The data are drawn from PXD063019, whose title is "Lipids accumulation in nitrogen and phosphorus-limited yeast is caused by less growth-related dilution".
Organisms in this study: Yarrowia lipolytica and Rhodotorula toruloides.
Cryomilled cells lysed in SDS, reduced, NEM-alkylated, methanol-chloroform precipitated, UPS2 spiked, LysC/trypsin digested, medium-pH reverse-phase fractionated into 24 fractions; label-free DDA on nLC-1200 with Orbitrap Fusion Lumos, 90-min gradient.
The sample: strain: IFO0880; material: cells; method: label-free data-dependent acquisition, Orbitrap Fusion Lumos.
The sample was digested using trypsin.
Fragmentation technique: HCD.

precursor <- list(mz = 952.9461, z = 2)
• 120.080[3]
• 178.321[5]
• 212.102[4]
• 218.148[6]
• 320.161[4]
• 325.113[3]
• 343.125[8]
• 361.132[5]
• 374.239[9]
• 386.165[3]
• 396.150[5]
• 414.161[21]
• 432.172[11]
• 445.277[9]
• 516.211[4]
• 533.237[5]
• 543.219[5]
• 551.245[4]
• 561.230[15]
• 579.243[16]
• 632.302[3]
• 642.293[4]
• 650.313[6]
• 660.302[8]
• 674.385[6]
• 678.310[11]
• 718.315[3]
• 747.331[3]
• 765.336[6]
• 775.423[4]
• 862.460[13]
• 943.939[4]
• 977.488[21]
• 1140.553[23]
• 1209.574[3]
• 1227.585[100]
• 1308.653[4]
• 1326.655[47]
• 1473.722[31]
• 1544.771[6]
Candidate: N[Deamidated]SGTAFVSYDSTTQAGVAK
Conf.: near certain, 98%
Close rivals: none
Elemental formula: C81H125N21O32; Precursor mass error: -1.2 ppm; Share of listed intensity explained: 90%; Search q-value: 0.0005; Order not shown by the fragments: N1-T4, T13-Q14, G16-V17, A18-K19
Marked peaks: 120.08 (imm. F) | 218.15 (y2) | 320.16 (TAF internal) | 343.13 (b4-18) | 361.13 (b4) | 374.24 (y4) | 414.16 (b5-18) | 432.17 (b5) | 445.28 (y5) | 551.25 (a6) | 561.23 (b6-18) | 579.24 (b6) | 650.31 (a7) | 660.30 (b7-18) | 674.39 (y7) | 678.31 (b7) | 747.33 (b8-18) | 765.34 (b8) | 775.42 (y8) | 862.46 (y9) | 943.94 (prec-18^2+) | 977.49 (y10) | 1140.55 (y11) | 1209.57 (y12-18) | 1227.59 (y12) | 1308.65 (y13-18) | 1326.66 (y13) | 1473.72 (y14) | 1544.77 (y15)